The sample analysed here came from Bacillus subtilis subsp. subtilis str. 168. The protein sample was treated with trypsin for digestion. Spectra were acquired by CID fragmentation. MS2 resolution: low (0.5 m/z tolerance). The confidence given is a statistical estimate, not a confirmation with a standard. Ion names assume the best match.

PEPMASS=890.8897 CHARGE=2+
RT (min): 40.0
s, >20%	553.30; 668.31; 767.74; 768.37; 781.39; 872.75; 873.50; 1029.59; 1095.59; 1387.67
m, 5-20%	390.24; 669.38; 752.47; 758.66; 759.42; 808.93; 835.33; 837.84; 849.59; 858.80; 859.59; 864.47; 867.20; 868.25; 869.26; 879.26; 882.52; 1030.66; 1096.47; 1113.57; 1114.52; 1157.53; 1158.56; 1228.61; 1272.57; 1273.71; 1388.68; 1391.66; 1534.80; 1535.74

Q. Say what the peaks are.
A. 390.24 [y3 +NEK], 553.30 [y4 +Y], 668.31 [y5 +D], 781.39 [y6 +I], 882.52 [y7 +T], 1029.59 [y8 +M(ox)], 1157.53 [y9 +Q], 1272.57 [y10 +D], 1387.67 [y11 +D], 1534.80 [y12 +F], 767.74 [y12(2+)], 752.47 [b6], 1113.57 [b9 +M(ox)TI], 1228.61 [b10 +D], 1391.66 [b11 +Y], 864.47 [y7-H2O], 1095.59 [b9-H2O], 808.93 [b13-H2O(2+)], 669.38 [y5+i], 1030.66 [y8+i], 1096.47 [b9-H2O+i], 1114.52 [b9+i], 1158.56 [y9+i], 1273.71 [y10+i], 1388.68 [y11+i], 1535.74 [y12+i]

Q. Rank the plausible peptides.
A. VFFDDQM(ox)TIDYNEK (99%)